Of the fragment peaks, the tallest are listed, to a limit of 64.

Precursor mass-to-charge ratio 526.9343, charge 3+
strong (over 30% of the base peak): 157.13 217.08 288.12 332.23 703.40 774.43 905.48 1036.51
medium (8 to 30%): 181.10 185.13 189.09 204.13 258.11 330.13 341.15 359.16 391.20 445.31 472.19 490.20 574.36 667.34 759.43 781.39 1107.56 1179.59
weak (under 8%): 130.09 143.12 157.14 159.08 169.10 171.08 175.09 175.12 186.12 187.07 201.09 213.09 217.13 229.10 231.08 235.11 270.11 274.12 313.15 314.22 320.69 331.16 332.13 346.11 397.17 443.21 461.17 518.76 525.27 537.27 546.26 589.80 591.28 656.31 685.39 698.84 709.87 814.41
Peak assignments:
- 157.13: a2
- 159.08: int. DA-CO
- 185.13: b2
- 186.12: y1-H2O
- 187.07: int. DA
- 189.09: int. TD-CO
- 201.09: int. AE
- 204.13: y1
- 217.08: int. TD
- 258.11: int. DAA
- 270.11: int. TDA-H2O
- 274.12: int. AAM
- 288.12: int. TDA
- 314.22: y2-H2O
- 330.13: int. AEE
- 332.13: int. MAE
- 332.23: y2
- 359.16: int. TDAA
- 443.21: int. AEEL
- 445.31: y3
- 461.17: int. MAEE
- 518.76: y8++
- 525.27: b6-H2O
- 574.36: y4
- 589.80: y10++
- 656.31: b7-H2O
- 685.39: y5-H2O
- 703.40: y5
- 774.43: y6
- 905.48: y7
- 1036.51: y8
- 1107.56: y9
Peptide matches:
1. AITDAAMMAEELKK[+57.0215]: 70%
2. anything else: 30%
Measured neutral mass: 1577.781 Da

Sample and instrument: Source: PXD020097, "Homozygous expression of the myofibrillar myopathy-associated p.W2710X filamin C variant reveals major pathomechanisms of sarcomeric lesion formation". Sample organism: Mus musculus. Sample conditions: material: soleus muscle fiber sarcoplasm, laser-microdissected; extract: tryptic digest. Digestion enzyme: trypsin. The experiment used Q Exactive as its mass spectrometer.